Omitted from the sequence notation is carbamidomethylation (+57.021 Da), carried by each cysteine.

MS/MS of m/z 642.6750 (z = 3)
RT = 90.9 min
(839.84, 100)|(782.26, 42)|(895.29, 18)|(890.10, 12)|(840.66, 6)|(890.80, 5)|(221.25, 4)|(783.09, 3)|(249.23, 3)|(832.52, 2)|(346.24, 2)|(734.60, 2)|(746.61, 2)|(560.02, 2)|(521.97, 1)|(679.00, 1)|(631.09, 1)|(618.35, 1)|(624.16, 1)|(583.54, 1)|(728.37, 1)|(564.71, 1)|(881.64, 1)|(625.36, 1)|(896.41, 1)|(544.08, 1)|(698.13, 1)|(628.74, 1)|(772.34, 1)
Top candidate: FTDPAVVAAIDEFGKFAK
Match probability: 0.90
PTMs: none; Backbone bonds with an ion: 4 of 17; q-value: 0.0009
Ions assigned:
a(2) 221.25
b(2) 249.23
y(15)^2+ 782.26
y(16)^2+ 839.84
y(17)^2+ 890.10
b(17)^2+ 890.80

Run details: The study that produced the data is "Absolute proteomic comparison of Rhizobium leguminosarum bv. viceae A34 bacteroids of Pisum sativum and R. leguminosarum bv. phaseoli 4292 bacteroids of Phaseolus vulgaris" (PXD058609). Conditions of this sample: material: root nodule bacteroids. Digestion enzyme: trypsin. Acquisition: CID on LTQ Orbitrap. Fragments were measured at unit resolution, so match them within 0.5 m/z.